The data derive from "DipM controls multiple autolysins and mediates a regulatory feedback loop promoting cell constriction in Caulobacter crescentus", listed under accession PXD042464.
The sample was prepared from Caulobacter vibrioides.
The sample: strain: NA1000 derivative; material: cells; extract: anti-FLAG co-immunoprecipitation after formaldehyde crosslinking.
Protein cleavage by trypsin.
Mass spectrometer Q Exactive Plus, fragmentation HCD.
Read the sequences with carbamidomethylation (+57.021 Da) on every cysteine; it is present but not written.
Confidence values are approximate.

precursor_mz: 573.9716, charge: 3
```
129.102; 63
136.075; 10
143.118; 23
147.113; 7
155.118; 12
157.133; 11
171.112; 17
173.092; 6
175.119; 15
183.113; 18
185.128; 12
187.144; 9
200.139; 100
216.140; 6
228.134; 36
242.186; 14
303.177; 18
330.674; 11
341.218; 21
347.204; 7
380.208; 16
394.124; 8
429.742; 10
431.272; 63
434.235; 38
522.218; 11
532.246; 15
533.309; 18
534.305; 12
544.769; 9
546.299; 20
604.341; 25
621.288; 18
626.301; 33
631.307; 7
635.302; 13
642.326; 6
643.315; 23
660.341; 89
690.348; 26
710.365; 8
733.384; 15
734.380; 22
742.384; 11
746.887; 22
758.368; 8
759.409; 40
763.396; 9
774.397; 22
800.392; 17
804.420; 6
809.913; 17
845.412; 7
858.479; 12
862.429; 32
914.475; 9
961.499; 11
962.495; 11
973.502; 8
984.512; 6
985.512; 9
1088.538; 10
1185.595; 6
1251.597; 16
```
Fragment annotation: y1 147.113, y3 431.272, y3^2 216.140, y4 546.299, y5 660.341, y5^2 330.674, y6 759.409, y6^2 380.208, y7 858.479, y7^2 429.742, y8 973.502, y9 1088.538, y9^2 544.769, y10 1251.597, y10^2 626.301, y11^2 690.348, y12^2 746.887, b2 228.134, b3 341.218, b7 862.429, b8 961.499, y1-H2O 129.102, y5-H2O 642.326, y5-NH3 643.315, y6-NH3 742.384, a2 200.139, int. LK 242.186, int. YDD 394.124, int. KYDD 522.218, Y immonium 136.075, b8 13C 962.495
Top candidate: NLLKYDDVVNDQRK
Confidence in the match: 0.99
Formula: C74H122N22O25; Bond coverage: 11 of 13; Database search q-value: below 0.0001; Residues whose order the peaks leave open: N1-L2, Q12-R13
Apparently also in the isolation window: VAQTREDLAEAVSTAR/3 at m/z 572.97, with b2 171.112, y1 175.119, y3 347.204, y4 434.235, y6 604.341, y7 733.384, b7 800.392, y8 804.420, b9 984.512